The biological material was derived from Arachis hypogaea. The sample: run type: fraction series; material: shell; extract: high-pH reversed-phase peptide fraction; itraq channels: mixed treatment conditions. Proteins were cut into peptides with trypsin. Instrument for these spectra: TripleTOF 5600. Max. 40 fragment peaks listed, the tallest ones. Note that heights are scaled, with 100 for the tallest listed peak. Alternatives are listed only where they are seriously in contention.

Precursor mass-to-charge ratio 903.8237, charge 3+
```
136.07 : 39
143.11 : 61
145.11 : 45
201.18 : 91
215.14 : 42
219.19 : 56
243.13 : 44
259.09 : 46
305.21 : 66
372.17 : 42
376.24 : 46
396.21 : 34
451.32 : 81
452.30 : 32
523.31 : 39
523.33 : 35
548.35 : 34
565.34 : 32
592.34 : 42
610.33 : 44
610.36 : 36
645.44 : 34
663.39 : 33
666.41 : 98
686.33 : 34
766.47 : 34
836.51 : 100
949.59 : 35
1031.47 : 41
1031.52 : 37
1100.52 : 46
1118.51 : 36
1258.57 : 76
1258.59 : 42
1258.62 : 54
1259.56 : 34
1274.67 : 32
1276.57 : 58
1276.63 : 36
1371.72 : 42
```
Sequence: (+304.21)-AFSYEESASILEELGLTNK(+304.21)
Chance of being right: 90%
Modifications: an iTRAQ 8-plex tag on the N-terminus and an iTRAQ 8-plex tag on K19
Molecular formula: C107[13C]14H193N27[15N]2O40
Monoisotopic mass: 2708.4370 Da
Mass error: +4.5 ppm
Backbone bonds with an ion: 5 of 18
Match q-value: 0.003
Residues whose order the peaks leave open: A1-F2, S3-E13, G15-L16, T17-N18
Ions assigned:
```
136.07 : 39 (Y immonium)
143.11 : 61 (unknown)
145.11 : 45 (unknown)
201.18 : 91 (unknown)
215.14 : 42 (unknown)
219.19 : 56 (unknown)
243.13 : 44 (unknown)
259.09 : 46 (unknown)
305.21 : 66 (unknown)
372.17 : 42 (unknown)
376.24 : 46 (unknown)
396.21 : 34 (unknown)
451.32 : 81 (y1+)
452.30 : 32 (unknown)
523.31 : 39 (b2+)
523.33 : 35 (unknown)
548.35 : 34 (unknown)
565.34 : 32 (unknown)
592.34 : 42 (b3-H2O+)
610.33 : 44 (unknown)
610.36 : 36 (unknown)
645.44 : 34 (unknown)
663.39 : 33 (unknown)
666.41 : 98 (y3+)
686.33 : 34 (unknown)
766.47 : 34 (unknown)
836.51 : 100 (y5+)
949.59 : 35 (y6+)
1031.47 : 41 (unknown)
1031.52 : 37 (unknown)
1100.52 : 46 (b7-H2O+)
1118.51 : 36 (unknown)
1258.57 : 76 (unknown)
1258.59 : 42 (b9-H2O+)
1258.62 : 54 (unknown)
1259.56 : 34 (unknown)
1274.67 : 32 (unknown)
1276.57 : 58 (unknown)
1276.63 : 36 (unknown)
1371.72 : 42 (unknown)
```